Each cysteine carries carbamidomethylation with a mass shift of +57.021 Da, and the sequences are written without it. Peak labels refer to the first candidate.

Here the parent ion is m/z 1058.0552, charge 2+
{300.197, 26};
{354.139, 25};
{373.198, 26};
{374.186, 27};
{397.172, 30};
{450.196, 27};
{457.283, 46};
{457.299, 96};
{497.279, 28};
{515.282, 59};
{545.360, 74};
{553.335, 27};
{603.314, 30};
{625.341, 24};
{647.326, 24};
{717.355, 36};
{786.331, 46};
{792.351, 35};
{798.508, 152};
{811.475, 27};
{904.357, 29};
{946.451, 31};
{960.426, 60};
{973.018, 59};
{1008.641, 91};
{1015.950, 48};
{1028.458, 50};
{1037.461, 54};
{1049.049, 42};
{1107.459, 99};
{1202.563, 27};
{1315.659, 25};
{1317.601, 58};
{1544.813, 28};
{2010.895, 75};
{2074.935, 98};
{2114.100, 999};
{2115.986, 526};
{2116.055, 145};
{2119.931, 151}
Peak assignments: 545.36 y5 | 798.51 y8 | 1008.64 y10 | 515.28 b6 | 960.43 b11 | 1107.46 b12 | 1317.60 b14 | 497.28 b6-H2O | 1049.05 parent-H2O++ | 553.34 PGVSVL internal
Proposed peptides:
1. AVSGTVSDN(deam)AGM(ox)PLPGVSVLVK (80%)

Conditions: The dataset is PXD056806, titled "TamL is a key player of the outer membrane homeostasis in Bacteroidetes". Sample: Flavobacterium johnsoniae. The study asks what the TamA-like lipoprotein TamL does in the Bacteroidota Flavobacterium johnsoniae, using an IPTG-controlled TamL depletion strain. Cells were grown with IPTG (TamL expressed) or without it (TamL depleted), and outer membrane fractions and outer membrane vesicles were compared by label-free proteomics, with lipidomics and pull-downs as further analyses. The sample: medium: CYE medium. Digest: trypsin. Acquisition was done on timsTOF Pro.